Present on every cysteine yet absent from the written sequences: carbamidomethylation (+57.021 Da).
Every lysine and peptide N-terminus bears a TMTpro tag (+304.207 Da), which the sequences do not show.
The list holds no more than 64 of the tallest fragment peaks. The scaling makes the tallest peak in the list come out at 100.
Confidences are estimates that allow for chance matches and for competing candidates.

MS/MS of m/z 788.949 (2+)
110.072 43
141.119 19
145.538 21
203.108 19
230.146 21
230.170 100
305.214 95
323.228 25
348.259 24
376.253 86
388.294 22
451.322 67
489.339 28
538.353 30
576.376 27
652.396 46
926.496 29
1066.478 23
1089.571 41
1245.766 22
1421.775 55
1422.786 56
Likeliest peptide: ALSFSDGGSK [99%]
Molecular formula: C57[13C]14H115N13[15N]4O22
Calculated mass: 1575.8754 Da
Bonds covered: 6 of 9
From protein: Leucine zipper putative tumor suppressor 1 (Lzts1, P60853)
Residues: 229-238
Organism: Mus musculus
Precursor neutral mass: 1575.883 Da
Residues whose order the peaks leave open: F4-D6
Interpreted peaks: 451.322 -> y1 | 538.353 -> y2 | 652.396 -> y4 | 376.253 -> b1 | 489.339 -> b2 | 576.376 -> b3 | 348.259 -> a1 | 305.214 -> intact tag

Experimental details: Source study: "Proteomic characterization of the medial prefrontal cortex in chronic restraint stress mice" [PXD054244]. The sample was obtained from Mus musculus. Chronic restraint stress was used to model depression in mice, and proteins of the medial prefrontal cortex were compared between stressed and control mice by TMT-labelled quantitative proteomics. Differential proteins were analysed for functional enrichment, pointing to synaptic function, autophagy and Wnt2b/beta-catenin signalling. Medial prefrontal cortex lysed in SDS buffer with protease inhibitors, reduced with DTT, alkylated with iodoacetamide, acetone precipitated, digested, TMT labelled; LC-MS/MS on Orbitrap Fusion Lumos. The sample: material: medial prefrontal cortex. Digestion enzyme: trypsin. Acquisition instrument: Orbitrap Fusion Lumos.